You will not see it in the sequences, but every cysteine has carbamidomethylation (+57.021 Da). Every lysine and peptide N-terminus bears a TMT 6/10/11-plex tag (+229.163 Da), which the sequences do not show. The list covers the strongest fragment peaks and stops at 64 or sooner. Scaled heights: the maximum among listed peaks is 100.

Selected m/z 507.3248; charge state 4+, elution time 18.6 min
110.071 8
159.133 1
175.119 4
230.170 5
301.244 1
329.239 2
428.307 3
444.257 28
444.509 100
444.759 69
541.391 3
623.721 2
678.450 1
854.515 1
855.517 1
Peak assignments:
175.12,y1
854.52,y6
329.24,b1
428.31,b2
541.39,b3
678.45,b4
301.24,a1
110.07,imm. H
230.17,whole tag
855.52,y6 isotope
Top candidate: VVIHHKGGKAHR
Posterior probability: 90%
Other contenders: n/a
Modifications: only the fixed ones
Calculated mass: 2025.2681 Da
Precursor mass error: +1.0 ppm
Cleavages seen: 6 of 11
From protein: Semenogelin-1 (SEMG1, P04279)
Protein positions: 126-137
Neutral mass: 2025.270 Da

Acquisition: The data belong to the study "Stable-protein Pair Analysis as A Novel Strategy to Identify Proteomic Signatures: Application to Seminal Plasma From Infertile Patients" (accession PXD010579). Sample: Homo sapiens. Recorded for this sample: material: seminal plasma. Protease for the digest: trypsin. For these measurements the instrument was LTQ Orbitrap Velos and fragmentation was done by HCD.